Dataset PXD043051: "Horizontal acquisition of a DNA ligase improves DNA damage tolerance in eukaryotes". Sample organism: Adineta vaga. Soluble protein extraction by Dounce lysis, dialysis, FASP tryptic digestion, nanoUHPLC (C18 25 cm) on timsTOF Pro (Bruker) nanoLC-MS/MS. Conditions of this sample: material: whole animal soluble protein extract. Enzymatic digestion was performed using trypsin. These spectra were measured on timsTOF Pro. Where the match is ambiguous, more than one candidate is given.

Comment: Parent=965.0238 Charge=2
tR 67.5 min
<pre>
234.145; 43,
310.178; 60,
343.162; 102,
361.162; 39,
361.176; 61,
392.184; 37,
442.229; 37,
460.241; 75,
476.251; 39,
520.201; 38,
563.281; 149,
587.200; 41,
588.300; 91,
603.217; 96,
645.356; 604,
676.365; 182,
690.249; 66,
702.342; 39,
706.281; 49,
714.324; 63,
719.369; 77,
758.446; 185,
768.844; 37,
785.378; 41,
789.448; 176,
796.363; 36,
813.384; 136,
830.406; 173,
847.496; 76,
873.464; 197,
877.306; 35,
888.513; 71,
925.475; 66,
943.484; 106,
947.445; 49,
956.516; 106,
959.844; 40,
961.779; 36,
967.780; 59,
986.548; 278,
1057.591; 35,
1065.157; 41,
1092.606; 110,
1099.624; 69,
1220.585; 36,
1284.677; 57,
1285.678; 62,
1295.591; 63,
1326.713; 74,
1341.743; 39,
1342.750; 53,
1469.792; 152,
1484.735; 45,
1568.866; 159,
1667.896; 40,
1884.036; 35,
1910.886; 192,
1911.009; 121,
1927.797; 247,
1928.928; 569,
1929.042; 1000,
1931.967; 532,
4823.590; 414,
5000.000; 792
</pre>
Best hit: SSSVVQNQLLDLPSNISK (99%)
Modified residues: none; Chemical formula: C82H141N23O30; Mass error: +6.0 ppm; Intensity explained: 33%; Bonds covered: 10 of 17; Precursor neutral mass: 1928.033 Da; Order not fixed by the main ion series: S1-V4, P13-I16, S17-K18
Fragment annotation:
234.145  y2
343.162  b4-H2O
361.176  b4
442.229  b5-H2O
460.241  b5
588.300  b6
645.356  y6
702.342  b7
758.446  y7
813.384  b8-NH3
830.406  b8
873.464  y8
925.475  b9-H2O
943.484  b9
956.516  precursor-NH3(2+)
986.548  y9
1099.624  y10
1284.677  b12
1285.678  b12 iso1
1341.743  y12
1342.750  y12 iso1
1469.792  y13
1568.866  y14